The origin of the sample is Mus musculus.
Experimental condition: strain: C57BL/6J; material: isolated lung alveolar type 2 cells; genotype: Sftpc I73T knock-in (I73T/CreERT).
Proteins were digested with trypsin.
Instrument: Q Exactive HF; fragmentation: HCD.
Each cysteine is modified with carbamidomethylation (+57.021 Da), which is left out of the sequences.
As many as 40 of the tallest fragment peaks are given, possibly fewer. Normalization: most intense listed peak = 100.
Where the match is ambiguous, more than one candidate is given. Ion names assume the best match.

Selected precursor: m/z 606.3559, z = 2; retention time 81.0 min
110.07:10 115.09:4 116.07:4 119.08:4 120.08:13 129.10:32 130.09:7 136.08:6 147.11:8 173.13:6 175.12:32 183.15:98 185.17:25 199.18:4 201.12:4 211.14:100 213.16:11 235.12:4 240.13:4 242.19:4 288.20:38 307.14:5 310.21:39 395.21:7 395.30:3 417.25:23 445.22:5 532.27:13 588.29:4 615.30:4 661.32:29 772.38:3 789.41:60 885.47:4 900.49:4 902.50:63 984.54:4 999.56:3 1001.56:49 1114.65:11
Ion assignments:
* 175.12 = y1
* 288.20 = y2
* 417.25 = y3
* 532.27 = y4
* 661.32 = y5
* 789.41 = y6
* 395.21 = y6²⁺
* 902.50 = y7
* 1001.56 = y8
* 1114.65 = y9
* 211.14 = b2
* 310.21 = b3
* 772.38 = y6-NH3
* 885.47 = y7-NH3
* 984.54 = y8-NH3
* 183.15 = a2
* 185.17 = LV-CO internal
* 213.16 = LV internal
* 242.19 = IK internal
Best match: PLVIKEDEIR (prob. 0.99)
Mods: none
Molecular formula: C54H94N14O17
Theoretical neutral mass: 1210.6921 Da
Mass error: +4.2 ppm
Bonds covered: 9 of 9
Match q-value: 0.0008
Source protein: Ornithine aminotransferase, mitochondrial (Oat, P29758)
Protein positions: 417-426
Observed mass: 1210.697 Da
Order not fixed by the main ion series: none